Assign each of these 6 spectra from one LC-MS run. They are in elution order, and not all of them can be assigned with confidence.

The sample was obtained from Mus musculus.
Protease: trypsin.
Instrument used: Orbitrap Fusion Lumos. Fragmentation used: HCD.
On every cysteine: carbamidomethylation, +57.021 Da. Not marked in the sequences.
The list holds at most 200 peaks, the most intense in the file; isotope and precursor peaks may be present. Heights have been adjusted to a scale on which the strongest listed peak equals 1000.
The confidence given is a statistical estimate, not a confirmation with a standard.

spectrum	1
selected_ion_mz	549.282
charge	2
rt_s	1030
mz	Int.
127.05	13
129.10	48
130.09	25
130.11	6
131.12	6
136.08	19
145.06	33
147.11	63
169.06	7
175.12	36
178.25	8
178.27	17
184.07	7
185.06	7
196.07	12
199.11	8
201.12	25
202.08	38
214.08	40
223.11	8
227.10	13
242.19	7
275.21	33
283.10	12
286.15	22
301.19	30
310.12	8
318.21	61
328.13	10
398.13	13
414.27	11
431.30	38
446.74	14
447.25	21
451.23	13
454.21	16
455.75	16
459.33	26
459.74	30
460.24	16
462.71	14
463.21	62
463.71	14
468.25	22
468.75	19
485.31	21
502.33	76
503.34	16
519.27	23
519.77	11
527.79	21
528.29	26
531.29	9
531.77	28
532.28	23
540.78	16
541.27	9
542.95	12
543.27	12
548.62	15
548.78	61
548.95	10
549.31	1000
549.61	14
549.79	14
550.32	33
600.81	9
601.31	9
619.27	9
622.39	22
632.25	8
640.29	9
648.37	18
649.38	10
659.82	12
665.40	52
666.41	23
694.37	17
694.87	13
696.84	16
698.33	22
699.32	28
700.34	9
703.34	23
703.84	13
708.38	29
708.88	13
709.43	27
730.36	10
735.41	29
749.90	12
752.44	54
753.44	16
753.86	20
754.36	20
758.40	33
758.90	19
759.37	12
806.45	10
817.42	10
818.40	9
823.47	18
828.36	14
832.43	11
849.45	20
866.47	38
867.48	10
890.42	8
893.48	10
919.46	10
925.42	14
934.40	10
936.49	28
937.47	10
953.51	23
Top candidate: GSSNSYAIK[Carbamyl]K (probable, 90%)
Mods: carbamylation on K9
Fragment matches: b2-H2O = 127.05 | y1-H2O = 129.10 | y1-NH3 = 130.09 | y1-H2O M+1 = 130.11 | Imm-Y = 136.08 | b2 = 145.06 | y1 = 147.11 | b3-H2O = 214.08 | y2-NH3 = 301.19 | y2 = 318.21 | b4-H2O = 328.13 | y3-NH3 = 414.27 | y3 = 431.30 | y8-H2O++ = 468.25 | y8-H2O++ M+1 = 468.75 | y4-NH3 = 485.31 | y4 = 502.33 | y4 M+1 = 503.34 | y5-NH3 = 648.37 | y5-NH3 M+1 = 649.38 | y5 = 665.40 | y5 M+1 = 666.41 | y6 = 752.44 | y6 M+1 = 753.44 | y7-NH3 = 849.45 | y7 = 866.47 | y7 M+1 = 867.48 | y8-NH3 = 936.49 | y8 = 953.51

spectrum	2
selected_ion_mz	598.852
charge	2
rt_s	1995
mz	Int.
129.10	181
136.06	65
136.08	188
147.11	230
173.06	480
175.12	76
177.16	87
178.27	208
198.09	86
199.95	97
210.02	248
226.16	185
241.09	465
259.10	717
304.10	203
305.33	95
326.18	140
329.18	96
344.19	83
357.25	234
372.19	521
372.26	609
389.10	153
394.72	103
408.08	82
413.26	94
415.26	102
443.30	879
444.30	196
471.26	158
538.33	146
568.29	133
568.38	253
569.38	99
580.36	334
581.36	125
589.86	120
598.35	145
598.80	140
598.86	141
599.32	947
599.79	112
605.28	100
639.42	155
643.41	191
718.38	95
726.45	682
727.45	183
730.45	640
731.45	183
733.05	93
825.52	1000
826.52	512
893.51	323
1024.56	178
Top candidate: [Carbamyl]-GTGIVSAPVPKK (probable, 85%); alternatively anything else (unlikely, 15%)
Mods: carbamylation on the N-terminus
Fragment matches: y1-H2O = 129.10 | y1 = 147.11 | int PK = 226.16 | b3-H2O = 241.09 | b3 = 259.10 | b4 = 372.19 | y3 = 372.26 | y8++ = 413.26 | b5 = 471.26 | y5 = 568.38 | y5 M+1 = 569.38 | parent-H2O++ = 589.86 | parent++ = 598.86 | y6 = 639.42 | y7 = 726.45 | y7 M+1 = 727.45 | y8 = 825.52 | y8 M+1 = 826.52

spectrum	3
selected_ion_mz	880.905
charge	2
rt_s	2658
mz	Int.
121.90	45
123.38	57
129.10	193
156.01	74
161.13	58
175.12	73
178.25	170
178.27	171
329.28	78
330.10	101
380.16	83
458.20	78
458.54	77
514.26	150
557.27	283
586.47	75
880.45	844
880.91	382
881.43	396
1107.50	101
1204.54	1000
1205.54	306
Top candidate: [Carbamyl]-GNDKVPGAWTEACGQK (unlikely, 35%); alternatively anything else (likely, 65%)
Fragment matches: y1-H2O = 129.10 | b3 = 330.10 | b4 = 458.20 | b5 = 557.27 | parent++ = 880.91 | y10 = 1107.50 | y11 = 1204.54 | y11 M+1 = 1205.54

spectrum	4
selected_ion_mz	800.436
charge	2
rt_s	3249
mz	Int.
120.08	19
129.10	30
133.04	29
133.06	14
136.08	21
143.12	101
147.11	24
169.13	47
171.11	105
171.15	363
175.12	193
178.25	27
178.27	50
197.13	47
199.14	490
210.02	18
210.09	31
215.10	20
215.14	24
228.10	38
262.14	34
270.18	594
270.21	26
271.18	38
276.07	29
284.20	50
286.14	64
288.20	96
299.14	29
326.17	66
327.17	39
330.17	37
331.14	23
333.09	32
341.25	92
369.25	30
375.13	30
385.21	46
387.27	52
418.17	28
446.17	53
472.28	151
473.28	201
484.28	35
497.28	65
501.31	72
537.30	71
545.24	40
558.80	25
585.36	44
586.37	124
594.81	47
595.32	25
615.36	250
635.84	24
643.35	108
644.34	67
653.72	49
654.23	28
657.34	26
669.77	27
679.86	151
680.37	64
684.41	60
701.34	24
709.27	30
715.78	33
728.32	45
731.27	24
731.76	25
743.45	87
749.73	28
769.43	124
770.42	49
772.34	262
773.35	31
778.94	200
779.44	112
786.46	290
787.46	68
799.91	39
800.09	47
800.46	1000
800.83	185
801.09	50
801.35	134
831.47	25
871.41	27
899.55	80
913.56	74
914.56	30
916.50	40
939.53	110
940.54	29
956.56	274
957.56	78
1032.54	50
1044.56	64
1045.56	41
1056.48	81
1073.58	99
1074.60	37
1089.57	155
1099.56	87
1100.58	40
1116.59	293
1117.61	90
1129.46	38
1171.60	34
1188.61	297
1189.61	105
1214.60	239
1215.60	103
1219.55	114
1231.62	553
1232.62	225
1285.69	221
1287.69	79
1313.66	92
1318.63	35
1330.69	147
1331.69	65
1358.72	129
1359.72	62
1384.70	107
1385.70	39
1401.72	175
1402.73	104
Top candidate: VVAVDCGIK[Carbamyl]NNVIR (probable, 90%)
Mods: carbamylation on K9
Fragment matches: Imm-C(cam) = 133.04 | int VA-CO = 143.12 | int VA = 171.11 | a2 = 171.15 | y1 = 175.12 | b2 = 199.14 | int VD = 215.10 | b3 = 270.18 | b3 M+1 = 271.18 | int DC = 276.07 | int AVD = 286.14 | y2 = 288.20 | int CGI = 331.14 | int DCG = 333.09 | a4 = 341.25 | b4 = 369.25 | int VAVD = 385.21 | y3 = 387.27 | int AVDC = 446.17 | b5 = 484.28 | y4 = 501.31 | y9++ = 558.80 | y5 = 615.36 | y11-NH3++ = 657.34 | y6-NH3 = 769.43 | y6 = 786.46 | y7 = 899.55 | y8-NH3 = 939.53 | y8-NH3 M+1 = 940.54 | y8 = 956.56 | y8 M+1 = 957.56 | b10 = 1099.56 | y9 = 1116.59 | y10-NH3 = 1214.60 | y10-NH3 M+1 = 1215.60 | y10 = 1231.62 | y10 M+1 = 1232.62 | y11-NH3 = 1313.66 | y11 = 1330.69 | y11 M+1 = 1331.69 | y12-NH3 = 1384.70 | y12-NH3 M+1 = 1385.70 | y12 = 1401.72 | y12 M+1 = 1402.73

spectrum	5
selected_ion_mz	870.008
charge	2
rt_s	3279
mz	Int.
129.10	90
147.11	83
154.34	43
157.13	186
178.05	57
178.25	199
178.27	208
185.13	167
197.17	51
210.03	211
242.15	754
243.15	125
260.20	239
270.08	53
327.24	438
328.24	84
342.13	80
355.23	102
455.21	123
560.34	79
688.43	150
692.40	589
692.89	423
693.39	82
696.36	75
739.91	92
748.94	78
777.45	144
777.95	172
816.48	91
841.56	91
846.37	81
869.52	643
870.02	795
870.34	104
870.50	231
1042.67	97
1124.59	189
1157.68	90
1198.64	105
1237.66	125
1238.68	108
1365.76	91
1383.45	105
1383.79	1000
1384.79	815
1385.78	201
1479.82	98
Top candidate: AIGLPEDLIQKGKDIK isolated at M+1 (confident, 99%)
Mods: none
Fragment matches: y1-H2O = 129.10 | y1 = 147.11 | a2 = 157.13 | b2 = 185.13 | b3 = 242.15 | b3 M+1 = 243.15 | y2 = 260.20 | a4 = 327.24 | a4 M+1 = 328.24 | int PED = 342.13 | b4 = 355.23 | int LPED = 455.21 | y5 = 560.34 | y6 = 688.43 | y12++ = 692.40 | y12++ M+1 = 692.89 | y12++ M+2 = 693.39 | b7 = 696.36 | b14++ = 739.91 | y13++ = 748.94 | y14++ = 777.45 | y14++ M+1 = 777.95 | y9 = 1042.67 | y10 = 1157.68 | y12-H2O = 1365.76 | y12 = 1383.79 | y12 M+1 = 1384.79 | y12 M+2 = 1385.78

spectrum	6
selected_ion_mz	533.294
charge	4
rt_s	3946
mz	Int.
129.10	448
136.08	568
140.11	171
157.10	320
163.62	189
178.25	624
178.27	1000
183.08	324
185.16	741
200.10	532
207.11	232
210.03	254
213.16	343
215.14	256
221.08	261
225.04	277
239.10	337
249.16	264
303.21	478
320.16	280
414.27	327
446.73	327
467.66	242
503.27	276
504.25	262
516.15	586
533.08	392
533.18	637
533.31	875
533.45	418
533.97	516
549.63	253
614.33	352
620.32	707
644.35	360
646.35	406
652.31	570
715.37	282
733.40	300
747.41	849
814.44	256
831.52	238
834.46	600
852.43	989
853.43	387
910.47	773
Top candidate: AQGLISHIIYAQTLAMDKR isolated at M+1 (probable, 90%)
Mods: none
Fragment matches: Imm-Y = 136.08 | b2-NH3 = 183.08 | b2 = 200.10 | y2 = 303.21 | y14+++ = 549.63 | y5 = 620.32 | y11-H2O++ = 646.35 | y6 = 733.40 | y7 = 834.46